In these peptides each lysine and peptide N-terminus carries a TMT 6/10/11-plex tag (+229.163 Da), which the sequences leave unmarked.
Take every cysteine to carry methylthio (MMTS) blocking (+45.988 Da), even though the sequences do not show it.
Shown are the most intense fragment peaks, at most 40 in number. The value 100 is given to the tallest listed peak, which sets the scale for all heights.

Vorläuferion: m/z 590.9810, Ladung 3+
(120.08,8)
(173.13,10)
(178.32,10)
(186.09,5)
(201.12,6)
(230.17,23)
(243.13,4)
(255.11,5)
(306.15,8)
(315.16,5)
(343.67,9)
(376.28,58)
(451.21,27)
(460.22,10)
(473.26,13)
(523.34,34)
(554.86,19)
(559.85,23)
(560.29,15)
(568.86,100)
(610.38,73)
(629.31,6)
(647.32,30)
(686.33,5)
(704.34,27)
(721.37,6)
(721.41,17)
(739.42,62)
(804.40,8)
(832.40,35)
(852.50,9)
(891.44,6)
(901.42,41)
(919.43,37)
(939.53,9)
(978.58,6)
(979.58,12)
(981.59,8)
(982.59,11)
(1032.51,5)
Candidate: QDSSGQSLESFK 0.99
Modifications: only the fixed ones | Calculated monoisotopic mass: 1769.9201 Da | Precursor error: +0.6 ppm | Bond coverage: 10 of 11 | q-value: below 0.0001 | Protein: Myosin-binding protein C, fast-type (Mybpc2, Q5XKE0) | Position in protein: 154-165 | Taxon: Mus musculus | Precursor neutral mass: 1769.921 Da | Order not fixed by the main ion series: Q1-D2
Assignments:
* 120.08 = immonium F
* 173.13 = int SL-CO
* 186.09 = int GQ
* 201.12 = int SL
* 230.17 = tag ion
* 243.13 = int LE
* 376.28 = y_1
* 473.26 = b_2
* 523.34 = y_2
* 560.29 = b_3
* 610.38 = y_3
* 629.31 = b_4-H2O
* 647.32 = b_4
* 686.33 = b_5-H2O
* 704.34 = b_5
* 721.41 = y_4-H2O
* 739.42 = y_4
* 804.40 = a_6
* 832.40 = b_6
* 852.50 = y_5
* 891.44 = a_7
* 901.42 = b_7-H2O
* 919.43 = b_7
* 939.53 = y_6
* 1032.51 = b_8

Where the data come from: Organism(s): Mus musculus. Recorded for this sample: strain: C57BL/6J; material: quadriceps muscle; extract: TiO2 phosphopeptide enrichment (acetyl-lysine flow-through); sex: female; mixed groups: young, aged, aged + Corylin, pooled reference. Digestion was done with trypsin. Instrument | Orbitrap Fusion Lumos.